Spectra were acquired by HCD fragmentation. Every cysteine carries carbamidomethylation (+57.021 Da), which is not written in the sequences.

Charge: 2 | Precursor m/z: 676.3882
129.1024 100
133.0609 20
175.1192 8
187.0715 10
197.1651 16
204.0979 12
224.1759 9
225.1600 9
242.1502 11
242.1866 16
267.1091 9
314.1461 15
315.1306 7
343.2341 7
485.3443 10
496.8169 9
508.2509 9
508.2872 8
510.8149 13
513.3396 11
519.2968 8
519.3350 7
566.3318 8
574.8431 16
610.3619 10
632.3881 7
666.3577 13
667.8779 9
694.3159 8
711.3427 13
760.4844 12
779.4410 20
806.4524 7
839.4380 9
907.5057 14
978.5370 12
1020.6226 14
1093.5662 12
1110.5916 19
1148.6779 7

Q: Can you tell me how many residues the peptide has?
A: 12 residues.

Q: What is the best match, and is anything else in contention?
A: {"KLTGIKHELQAN": "confident, 99%"}

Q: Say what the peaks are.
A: 133.06 (y1), 187.07 (y2-NH3), 204.10 (y2), 224.18 (b2-H2O), 225.16 (b2-NH3), 242.15 (int(LQ)), 242.19 (b2), 267.11 (int(HE)), 314.15 (y3-H2O), 315.13 (y3-NH3), 343.23 (b3), 485.34 (a5), 508.25 (int(HELQ)), 508.29 (int(IKHE)), 510.81 (b9++), 513.34 (b5), 566.33 (b10-NH3++), 574.84 (b10++), 610.36 (b11++), 667.88 (parent-NH3++), 694.32 (y6-NH3), 711.34 (y6), 760.48 (b7-H2O), 839.44 (y7), 1020.62 (b9), 1093.57 (y10-NH3), 1110.59 (y10), 1148.68 (b10)

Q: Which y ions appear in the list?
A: y1, y2, y6, y7 and y10.